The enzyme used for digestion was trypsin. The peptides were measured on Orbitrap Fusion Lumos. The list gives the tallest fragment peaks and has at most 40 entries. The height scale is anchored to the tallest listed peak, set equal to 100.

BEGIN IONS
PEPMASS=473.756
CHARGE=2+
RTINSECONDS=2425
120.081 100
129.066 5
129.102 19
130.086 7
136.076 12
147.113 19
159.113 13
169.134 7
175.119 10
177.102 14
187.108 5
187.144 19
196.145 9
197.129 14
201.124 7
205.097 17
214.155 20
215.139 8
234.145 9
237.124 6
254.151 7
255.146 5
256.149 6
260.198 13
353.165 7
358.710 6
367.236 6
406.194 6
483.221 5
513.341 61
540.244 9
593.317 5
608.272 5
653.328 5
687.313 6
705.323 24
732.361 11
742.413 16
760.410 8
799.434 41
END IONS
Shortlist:
* FGGGDPGVLK	0.99
Elemental formula: C43H67N11O13
Explained intensity: 57%
Bond coverage: 5 of 9
Observed mass: 945.497 Da
Residues the ladder does not order: G3-D5, P6-V8
Peak annotations:
147.11 y1
260.20 y2
513.34 y5
742.41 y8
799.43 y9
205.10 b2
687.31 b8
129.10 y1-H2O
130.09 y1-NH3
177.10 a2
254.15 internal-PGV
367.24 internal-PGVL
120.08 immonium F